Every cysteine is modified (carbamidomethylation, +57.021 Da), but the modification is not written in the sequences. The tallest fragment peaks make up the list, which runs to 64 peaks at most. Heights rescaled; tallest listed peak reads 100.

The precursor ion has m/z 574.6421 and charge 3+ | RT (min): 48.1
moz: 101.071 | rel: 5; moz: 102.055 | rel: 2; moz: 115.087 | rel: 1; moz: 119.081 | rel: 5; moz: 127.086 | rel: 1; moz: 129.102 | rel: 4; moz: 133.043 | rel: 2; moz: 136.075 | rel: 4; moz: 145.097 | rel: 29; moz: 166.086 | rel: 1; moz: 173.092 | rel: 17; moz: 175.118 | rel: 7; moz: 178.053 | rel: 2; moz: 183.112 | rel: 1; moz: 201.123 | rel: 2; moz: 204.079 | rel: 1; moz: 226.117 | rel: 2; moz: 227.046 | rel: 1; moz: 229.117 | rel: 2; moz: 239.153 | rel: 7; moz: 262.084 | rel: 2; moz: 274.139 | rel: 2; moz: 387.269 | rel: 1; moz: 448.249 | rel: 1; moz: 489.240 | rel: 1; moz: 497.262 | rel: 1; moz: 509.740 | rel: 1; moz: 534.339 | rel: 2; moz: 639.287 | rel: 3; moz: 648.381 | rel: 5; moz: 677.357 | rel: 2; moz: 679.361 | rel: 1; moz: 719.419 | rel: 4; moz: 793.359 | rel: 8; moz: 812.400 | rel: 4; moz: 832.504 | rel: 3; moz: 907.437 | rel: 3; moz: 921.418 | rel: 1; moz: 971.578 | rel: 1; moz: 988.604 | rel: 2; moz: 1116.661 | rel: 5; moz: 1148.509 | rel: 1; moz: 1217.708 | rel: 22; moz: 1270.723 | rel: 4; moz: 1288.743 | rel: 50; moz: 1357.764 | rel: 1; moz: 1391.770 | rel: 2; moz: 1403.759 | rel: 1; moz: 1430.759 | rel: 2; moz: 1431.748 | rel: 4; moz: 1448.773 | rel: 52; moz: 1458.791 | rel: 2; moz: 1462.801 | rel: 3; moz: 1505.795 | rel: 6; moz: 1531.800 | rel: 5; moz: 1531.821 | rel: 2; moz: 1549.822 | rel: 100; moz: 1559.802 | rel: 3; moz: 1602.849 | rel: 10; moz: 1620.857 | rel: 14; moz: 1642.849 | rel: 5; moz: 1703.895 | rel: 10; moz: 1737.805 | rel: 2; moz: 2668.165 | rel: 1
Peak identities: 175.118 y1 +R; 387.269 y3 +LV; 534.339 y4 +F; 648.381 y5 +N; 719.419 y6 +A; 832.504 y7 +L; 988.604 y8 +R; 1116.661 y9 +Q; 1217.708 y10 +T; 1288.743 y11 +A; 1448.773 y12 +C; 1549.822 y13 +T; 1620.857 y14 +A; 173.092 b2 +TA; 274.139 b3 +T; 971.578 y8-NH3; 1270.723 y11-H2O; 1430.759 y12-H2O; 1431.748 y12-NH3; 1531.821 y13-H2O; 1602.849 y14-H2O; 145.097 a2; 262.084 int. TC; 101.071 imm(Q); 133.043 imm(C(cam))
Matches:
- TATCATQRLANFLVR: 99%
Chemical formula: C73H124N24O22S
Monoisotopic mass: 1720.9043 Da
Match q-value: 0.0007
Organism: Mus musculus
Order not fixed by the main ion series: L13-V14

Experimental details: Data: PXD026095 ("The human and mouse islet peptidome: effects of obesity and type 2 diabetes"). The study covers Homo sapiens and Mus musculus. The peptides were analyzed without enzymatic digestion. The data come from Q Exactive.